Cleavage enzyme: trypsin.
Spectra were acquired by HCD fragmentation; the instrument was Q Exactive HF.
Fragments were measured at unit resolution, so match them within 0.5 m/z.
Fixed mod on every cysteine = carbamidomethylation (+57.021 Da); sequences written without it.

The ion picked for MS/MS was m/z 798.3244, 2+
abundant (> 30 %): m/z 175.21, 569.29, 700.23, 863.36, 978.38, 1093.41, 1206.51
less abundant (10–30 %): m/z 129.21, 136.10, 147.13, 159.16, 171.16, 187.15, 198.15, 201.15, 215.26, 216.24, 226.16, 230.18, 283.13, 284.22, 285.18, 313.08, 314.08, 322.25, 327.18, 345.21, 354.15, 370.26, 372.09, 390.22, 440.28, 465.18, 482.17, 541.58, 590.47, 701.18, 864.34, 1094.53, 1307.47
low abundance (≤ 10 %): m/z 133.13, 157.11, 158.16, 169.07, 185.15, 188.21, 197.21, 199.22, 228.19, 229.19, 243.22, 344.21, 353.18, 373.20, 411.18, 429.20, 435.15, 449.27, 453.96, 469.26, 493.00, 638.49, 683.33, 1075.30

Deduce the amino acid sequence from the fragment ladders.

The neutral mass of the precursor (m/z 798.3244, 2+) is 1594.634 Da.

y ladder (C-terminus first), start = water + proton (19.018):
y2 322.25: +303.23 = a gap, perhaps F + R, or M(+15.99) + R
y3 482.17: +159.92 = C(+57.02)
y4 569.29: +87.12 = S
y5 700.23: +130.94 = M
y6 863.36: +163.13 = Y
y7 978.38: +115.02 = D
y8 1093.41: +115.03 = D
y9 1206.51: +113.10 = L/I
y10 1307.47: +100.96 = T
End of the y ladder to MH+: 288.17 = a gap, perhaps C(+57.02) + K/Q

Combined: <288.17>TLDDYMSC<303.23>. These steps give only the mass of each gap. Read L as L or I.

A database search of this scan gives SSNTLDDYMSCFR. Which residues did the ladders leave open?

288.17 Da is SSN, whose residues add up to 288.107.
303.23 Da is FR, whose residues add up to 303.170.
Calculated mass 1594.639 Da; observed 1594.634 Da.

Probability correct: 0.99
Peak assignments:
322.25 → y2
482.17 → y3
569.29 → y4
700.23 → y5
863.36 → y6
978.38 → y7
1093.41 → y8
1206.51 → y9
1307.47 → y10
390.22 → b4
465.18 → y3-NH3
683.33 → y5-NH3
372.09 → b4-H2O
147.13 → a2
157.11 → b2-H2O or y1-H2O
175.21 → y1 or b2
136.10 → imm Y
701.18 → y5+i
864.34 → y6+i
1094.53 → y8+i